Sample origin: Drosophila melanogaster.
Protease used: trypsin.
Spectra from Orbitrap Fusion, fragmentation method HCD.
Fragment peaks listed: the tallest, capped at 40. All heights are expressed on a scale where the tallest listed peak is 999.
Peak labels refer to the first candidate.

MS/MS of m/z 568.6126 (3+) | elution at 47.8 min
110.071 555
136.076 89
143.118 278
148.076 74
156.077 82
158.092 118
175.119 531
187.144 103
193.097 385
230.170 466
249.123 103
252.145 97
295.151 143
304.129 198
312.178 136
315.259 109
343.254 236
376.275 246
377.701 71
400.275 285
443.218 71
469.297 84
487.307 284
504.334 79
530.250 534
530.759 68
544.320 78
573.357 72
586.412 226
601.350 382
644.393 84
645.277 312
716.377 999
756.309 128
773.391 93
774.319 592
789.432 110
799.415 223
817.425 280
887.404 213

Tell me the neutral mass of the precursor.
1702.816 Da; that is (m/z − 1.00728) times 3.

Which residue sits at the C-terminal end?
Arginine (R)

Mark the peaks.
y1 at 175.119; y2 at 312.178; y3 at 443.218; y4 at 530.250; y5 at 645.277; y6 at 774.319; y7 at 887.404; b1 at 343.254; b2 at 400.275; b3 at 487.307; b4 at 601.350; b5 at 716.377; b6 at 817.425; y1-NH3 at 158.092; y2-NH3 at 295.151; y6-H2O at 756.309; b3-H2O at 469.297; b6-H2O at 799.415; a1 at 315.259; a4 at 573.357; a6 at 789.432; imm H at 110.071; whole tag at 230.170

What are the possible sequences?
[+229.1629]-IGSNDTIEDSMHR [99%]

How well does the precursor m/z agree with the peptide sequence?
Since the calculated m/z is 568.6122, the error works out to +0.7 ppm.